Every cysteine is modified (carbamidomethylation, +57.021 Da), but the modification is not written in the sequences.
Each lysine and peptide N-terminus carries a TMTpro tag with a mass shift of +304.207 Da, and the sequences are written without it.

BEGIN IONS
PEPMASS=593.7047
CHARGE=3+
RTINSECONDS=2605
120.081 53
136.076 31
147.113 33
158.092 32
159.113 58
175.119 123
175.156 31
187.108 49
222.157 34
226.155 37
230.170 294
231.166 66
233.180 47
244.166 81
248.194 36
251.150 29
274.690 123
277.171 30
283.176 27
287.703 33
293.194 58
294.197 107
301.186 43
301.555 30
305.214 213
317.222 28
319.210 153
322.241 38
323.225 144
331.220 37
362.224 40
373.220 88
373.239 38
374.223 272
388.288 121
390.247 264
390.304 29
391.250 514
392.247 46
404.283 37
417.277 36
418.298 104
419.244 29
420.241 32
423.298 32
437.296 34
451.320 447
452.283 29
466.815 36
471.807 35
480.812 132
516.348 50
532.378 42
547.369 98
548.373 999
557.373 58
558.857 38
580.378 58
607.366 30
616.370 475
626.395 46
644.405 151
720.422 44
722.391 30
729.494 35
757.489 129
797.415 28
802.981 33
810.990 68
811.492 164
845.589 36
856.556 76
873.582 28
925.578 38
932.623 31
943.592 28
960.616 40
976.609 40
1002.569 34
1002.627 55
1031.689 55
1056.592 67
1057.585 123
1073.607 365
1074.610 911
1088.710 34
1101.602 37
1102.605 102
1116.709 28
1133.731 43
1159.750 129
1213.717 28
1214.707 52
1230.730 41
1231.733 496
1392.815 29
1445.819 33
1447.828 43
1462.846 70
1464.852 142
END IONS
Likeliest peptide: LRSIVSVGDPK (very high, 99%)
Modifications: only the fixed ones
Formula: C67[13C]14H141N17[15N]4O22
Explained intensity: 39%
Bond coverage: 9 of 10
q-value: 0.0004
Neutral mass: 1778.092 Da
Residues the ladder does not order: I4-V5
Peak identities: [(274.69, "y2²⁺"), (287.70, "b2²⁺"), (305.21, "cleaved tag"), (331.22, "b3²⁺"), (390.30, "a1"), (418.30, "b1"), (437.30, "b5²⁺"), (451.32, "y1"), (471.81, "b6-H2O²⁺"), (480.81, "b6²⁺"), (548.37, "y2"), (557.37, "b2-NH3"), (558.86, "b8²⁺"), (607.37, "b9-H2O²⁺"), (616.37, "b9²⁺"), (644.41, "b3-NH3"), (720.42, "y4"), (757.49, "b4-NH3"), (845.59, "a5"), (856.56, "b5-NH3"), (873.58, "b5"), (932.62, "a6"), (943.59, "b6-NH3"), (960.62, "b6"), (1088.71, "a8"), (1116.71, "b8"), (1213.72, "b9-H2O"), (1214.71, "b9-NH3"), (1231.73, "b9")]

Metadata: Derived from Rattus norvegicus. Experimental condition: material: whole brain. Digested with trypsin. Instrument: Orbitrap Fusion (fragmentation by HCD).